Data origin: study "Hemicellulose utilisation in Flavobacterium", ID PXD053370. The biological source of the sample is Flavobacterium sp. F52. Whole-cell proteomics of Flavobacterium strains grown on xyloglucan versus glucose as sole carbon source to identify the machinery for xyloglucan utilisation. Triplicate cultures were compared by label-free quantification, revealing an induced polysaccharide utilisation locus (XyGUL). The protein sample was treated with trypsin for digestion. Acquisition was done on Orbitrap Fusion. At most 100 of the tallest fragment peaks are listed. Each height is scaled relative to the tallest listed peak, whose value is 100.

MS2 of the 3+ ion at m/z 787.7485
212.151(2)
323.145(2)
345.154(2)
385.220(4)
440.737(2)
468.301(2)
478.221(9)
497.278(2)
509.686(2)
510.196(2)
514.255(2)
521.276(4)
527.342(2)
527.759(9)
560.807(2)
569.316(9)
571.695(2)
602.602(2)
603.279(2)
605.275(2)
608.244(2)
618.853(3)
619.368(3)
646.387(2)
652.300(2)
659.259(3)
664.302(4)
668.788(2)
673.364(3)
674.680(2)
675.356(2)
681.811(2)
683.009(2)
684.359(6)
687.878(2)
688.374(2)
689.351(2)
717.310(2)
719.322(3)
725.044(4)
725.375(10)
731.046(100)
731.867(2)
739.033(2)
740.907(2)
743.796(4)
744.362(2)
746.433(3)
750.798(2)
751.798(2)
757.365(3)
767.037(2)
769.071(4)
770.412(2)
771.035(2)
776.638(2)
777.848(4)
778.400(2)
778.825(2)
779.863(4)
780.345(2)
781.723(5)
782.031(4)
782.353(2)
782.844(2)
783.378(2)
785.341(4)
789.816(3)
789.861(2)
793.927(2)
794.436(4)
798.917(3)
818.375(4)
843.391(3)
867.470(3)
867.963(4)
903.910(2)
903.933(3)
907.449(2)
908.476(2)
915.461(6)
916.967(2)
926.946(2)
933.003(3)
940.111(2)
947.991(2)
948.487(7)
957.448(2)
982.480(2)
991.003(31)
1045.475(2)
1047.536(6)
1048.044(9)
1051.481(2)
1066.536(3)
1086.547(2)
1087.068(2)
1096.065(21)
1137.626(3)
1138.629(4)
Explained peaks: 731.046 y19³⁺, 991.003 y17²⁺, 1096.065 y19²⁺, 1048.044 y18²⁺ iso1, 569.316 y10²⁺, 684.359 y6, 1047.536 y18²⁺, 385.220 y3, 1138.629 y10 iso1, 1137.626 y10, 757.365 b7-H2O, 719.322 int. PISC(cam)FN, 867.470 y15²⁺, 618.853 y11²⁺, 982.480 y17-NH3²⁺, 1087.068 y19-H2O²⁺, 605.275 int. PISC(cam)F, 793.927 y14²⁺, 560.807 y10-NH3²⁺
Assignment: GLPISC(cam)FNVHVPDKIEGITHK, strong
Modifications: carbamidomethylation on C6
Theoretical neutral mass: 2360.2311 Da
Precursor mass error: -3.1 ppm
Cleavages seen: 9 of 20
Measured neutral mass: 2360.224 Da